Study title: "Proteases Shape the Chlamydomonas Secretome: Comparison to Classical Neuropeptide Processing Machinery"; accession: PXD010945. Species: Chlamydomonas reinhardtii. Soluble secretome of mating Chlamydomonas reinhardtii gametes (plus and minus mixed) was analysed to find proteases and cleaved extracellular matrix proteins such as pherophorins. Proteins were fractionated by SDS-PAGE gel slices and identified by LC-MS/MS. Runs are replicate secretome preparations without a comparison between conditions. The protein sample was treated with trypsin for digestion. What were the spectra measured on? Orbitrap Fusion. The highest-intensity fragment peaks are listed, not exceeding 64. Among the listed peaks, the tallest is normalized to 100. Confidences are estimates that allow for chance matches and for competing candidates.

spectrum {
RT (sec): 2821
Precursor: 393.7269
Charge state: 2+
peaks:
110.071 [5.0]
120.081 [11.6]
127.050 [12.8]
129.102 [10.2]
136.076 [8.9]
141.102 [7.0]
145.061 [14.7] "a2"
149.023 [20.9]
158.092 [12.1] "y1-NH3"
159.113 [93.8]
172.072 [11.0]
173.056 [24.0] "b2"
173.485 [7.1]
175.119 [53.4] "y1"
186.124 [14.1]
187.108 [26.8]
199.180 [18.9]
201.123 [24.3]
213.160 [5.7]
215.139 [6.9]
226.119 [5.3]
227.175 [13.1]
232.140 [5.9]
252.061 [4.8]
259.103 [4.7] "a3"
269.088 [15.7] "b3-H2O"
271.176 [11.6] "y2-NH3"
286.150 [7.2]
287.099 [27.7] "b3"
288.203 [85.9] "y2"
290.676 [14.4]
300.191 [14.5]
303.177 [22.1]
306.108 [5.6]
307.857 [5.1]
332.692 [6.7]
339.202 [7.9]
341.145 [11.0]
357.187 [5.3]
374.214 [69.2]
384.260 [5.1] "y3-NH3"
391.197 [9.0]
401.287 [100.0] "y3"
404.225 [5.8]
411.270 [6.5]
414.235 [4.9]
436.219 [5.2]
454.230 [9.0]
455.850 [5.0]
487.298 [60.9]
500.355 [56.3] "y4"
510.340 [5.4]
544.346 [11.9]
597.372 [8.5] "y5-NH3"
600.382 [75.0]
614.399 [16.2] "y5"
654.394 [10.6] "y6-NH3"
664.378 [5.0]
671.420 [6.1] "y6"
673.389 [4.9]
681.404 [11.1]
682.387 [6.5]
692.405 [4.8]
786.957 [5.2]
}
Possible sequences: {"DGNVLLR": "99%"}
PTMs: none
Elemental formula: C33H59N11O11
Calculated monoisotopic mass: 785.4396 Da
Precursor mass error: -0.4 ppm
Intensity explained: 39%
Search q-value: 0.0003
Protein match: Uncharacterized protein (CHLRE_09g397200v5, A0A2K3DD34)
Location: 59-65